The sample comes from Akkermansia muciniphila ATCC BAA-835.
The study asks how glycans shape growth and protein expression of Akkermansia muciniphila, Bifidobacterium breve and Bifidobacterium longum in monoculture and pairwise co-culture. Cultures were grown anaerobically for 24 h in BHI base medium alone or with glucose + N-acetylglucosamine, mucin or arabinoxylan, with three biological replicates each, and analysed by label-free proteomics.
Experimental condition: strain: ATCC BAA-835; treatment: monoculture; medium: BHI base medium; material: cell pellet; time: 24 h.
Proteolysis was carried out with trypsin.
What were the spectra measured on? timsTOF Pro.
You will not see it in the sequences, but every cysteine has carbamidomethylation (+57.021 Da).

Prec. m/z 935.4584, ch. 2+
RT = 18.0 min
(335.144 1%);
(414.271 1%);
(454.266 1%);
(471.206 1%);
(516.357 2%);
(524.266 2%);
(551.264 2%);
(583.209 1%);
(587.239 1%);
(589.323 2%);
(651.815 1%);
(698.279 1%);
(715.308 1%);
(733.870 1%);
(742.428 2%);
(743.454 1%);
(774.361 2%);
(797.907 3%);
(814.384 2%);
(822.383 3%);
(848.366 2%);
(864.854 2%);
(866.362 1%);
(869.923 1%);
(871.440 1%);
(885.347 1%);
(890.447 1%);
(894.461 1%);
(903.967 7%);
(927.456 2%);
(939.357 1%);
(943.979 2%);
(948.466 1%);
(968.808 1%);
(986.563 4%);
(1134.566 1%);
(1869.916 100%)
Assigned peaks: 516.357 = y4, 986.563 = y8, 733.870 = y12²⁺, 797.907 = y13²⁺, 871.440 = y14²⁺, 551.264 = b5, 651.815 = y11-NH3²⁺, 866.362 = b8-H2O
Peptide: AGFQFEGM(+15.99)PFPEQLKK
Reliability: very likely
Modifications: oxidation on M8
Precursor mass error: -5.8 ppm
Explained intensity: 9%
Bonds covered: 6 of 15
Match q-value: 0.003
Protein: ROK family protein (Amuc_0590, B2UPF0)
Protein's organism: Akkermansia muciniphila
Neutral mass: 1868.902 Da
Residues the ladder does not order: A1-G2, E6-M8, P9-E12, Q13-K16